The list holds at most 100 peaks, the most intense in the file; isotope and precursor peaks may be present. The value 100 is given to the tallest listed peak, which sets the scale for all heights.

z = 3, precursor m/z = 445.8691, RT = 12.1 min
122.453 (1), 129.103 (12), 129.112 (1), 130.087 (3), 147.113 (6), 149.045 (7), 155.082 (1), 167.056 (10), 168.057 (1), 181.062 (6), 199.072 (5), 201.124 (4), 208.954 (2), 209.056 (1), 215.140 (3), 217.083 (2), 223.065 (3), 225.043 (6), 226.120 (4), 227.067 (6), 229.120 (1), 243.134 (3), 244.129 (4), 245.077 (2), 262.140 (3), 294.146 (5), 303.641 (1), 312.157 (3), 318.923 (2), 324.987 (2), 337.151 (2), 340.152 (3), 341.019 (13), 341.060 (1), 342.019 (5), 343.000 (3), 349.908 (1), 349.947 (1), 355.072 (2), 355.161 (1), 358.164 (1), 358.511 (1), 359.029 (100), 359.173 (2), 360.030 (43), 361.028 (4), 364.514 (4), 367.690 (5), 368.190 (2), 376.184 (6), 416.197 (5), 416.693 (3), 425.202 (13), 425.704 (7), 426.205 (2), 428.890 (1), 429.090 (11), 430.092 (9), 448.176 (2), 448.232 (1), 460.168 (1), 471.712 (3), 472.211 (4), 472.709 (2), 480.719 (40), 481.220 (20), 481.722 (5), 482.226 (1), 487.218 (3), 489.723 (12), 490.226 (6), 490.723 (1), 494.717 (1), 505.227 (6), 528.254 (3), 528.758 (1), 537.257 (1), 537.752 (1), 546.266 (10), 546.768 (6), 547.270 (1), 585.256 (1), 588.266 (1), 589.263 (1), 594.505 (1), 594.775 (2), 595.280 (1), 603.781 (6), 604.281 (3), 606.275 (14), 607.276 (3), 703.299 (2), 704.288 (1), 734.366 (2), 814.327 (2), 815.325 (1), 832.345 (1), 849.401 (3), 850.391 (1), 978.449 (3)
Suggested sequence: EDLEDKTENDK (confident, 99%)
Modified residues: none
Calculated mass: 1334.5838 Da
Matched intensity: 47%
Backbone bonds with an ion: 10 of 10
From protein: Neuronal-specific septin-3 (SEPTIN3, Q9UH03)
Residues: 243-253
Protein's organism: Homo sapiens
Residues the ladder does not order: none
Marked peaks:
  129.103 y1-H2O
  130.087 y1-NH3
  147.113 y1
  201.124 DL-CO internal
  215.140 LE-CO internal
  217.083 a2
  227.067 b2-H2O
  229.120 DL internal
  243.134 LE internal
  244.129 y2-H2O
  245.077 b2
  262.140 y2
  303.641 y5²⁺
  340.152 b3-H2O
  358.164 b3
  359.173 y6-NH3²⁺
  364.514 y9³⁺
  367.690 y6²⁺
  368.190 y6²⁺ iso1
  376.184 y3
  416.197 b7²⁺
  425.202 y7²⁺
  425.704 y7²⁺ iso1
  426.205 y7²⁺ iso2
  460.168 TEND internal
  471.712 b8-H2O²⁺
  480.719 b8²⁺
  481.220 b8²⁺ iso1
  481.722 b8²⁺ iso2
  482.226 b8²⁺ iso3
  487.218 y4-H2O
  489.723 y8²⁺
  490.226 y8²⁺ iso1
  490.723 y8²⁺ iso2
  505.227 y4
  537.257 y9-H2O²⁺
  537.752 y9-NH3²⁺
  546.266 y9²⁺
  546.768 y9²⁺ iso1
  547.270 y9²⁺ iso2
  588.266 y5-H2O
  594.775 y10-H2O²⁺
  595.280 y10-H2O²⁺ iso1
  603.781 y10²⁺
  604.281 y10²⁺ iso1
  606.275 y5
  607.276 y5 iso1
  734.366 y6
  849.401 y7
  978.449 y8

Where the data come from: The sample under study is from Homo sapiens. Fragmentation used: HCD.